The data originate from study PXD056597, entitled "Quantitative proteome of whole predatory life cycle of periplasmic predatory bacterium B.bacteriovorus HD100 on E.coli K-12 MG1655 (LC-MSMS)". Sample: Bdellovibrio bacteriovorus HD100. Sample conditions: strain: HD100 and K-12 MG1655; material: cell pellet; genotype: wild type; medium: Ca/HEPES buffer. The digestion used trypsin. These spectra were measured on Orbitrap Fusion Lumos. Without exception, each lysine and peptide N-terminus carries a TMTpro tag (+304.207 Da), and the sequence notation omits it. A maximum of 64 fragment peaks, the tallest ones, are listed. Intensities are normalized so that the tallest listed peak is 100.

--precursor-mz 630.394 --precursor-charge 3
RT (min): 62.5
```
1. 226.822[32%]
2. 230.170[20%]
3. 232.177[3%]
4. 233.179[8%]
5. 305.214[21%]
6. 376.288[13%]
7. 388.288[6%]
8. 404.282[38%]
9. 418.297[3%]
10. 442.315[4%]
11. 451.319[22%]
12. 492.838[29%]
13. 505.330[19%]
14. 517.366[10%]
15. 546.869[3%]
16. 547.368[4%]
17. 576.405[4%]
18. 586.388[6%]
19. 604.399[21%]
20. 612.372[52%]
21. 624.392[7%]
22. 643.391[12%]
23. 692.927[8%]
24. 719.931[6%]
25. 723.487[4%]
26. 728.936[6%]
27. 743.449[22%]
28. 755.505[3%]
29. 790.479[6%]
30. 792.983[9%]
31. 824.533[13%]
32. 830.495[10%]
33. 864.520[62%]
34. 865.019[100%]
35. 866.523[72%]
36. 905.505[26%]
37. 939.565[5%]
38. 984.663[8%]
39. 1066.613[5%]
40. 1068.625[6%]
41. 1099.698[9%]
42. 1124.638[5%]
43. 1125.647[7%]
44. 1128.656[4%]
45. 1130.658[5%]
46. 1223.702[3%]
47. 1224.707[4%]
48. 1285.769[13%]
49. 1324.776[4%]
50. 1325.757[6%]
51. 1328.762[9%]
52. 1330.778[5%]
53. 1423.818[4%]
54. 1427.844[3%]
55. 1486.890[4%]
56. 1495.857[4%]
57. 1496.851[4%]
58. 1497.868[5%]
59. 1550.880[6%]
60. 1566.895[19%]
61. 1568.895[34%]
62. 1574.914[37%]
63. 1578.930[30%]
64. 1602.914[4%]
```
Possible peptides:
1. VTVWDTKK (0.99)
Modified residues: only the fixed ones
Monoisotopic mass: 1888.1604 Da
Explained intensity: 31%
Bonds covered: 7 of 7
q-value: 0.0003
From protein: Aminopeptidase (B9G79_06505, A0A1Z3N6X9)
Location: 228-235
Order taken from the database: none
Peak annotations: b1+ = 404.282; y3++ = 492.838; b5+ = 905.505; y7++ = 743.449; y1+ = 451.319; b3+ = 604.399; intact tag = 305.214; b2+ = 505.330; a1+ = 376.288; y5+ = 1285.769; y5++ = 643.391; y4+ = 1099.698; y3+ = 984.663; y6++ = 692.927; prec-H2O+++ = 624.392; b4+ = 790.479; b7++ = 719.931; b3-H2O+ = 586.388; a3+ = 576.405; y2++ = 442.315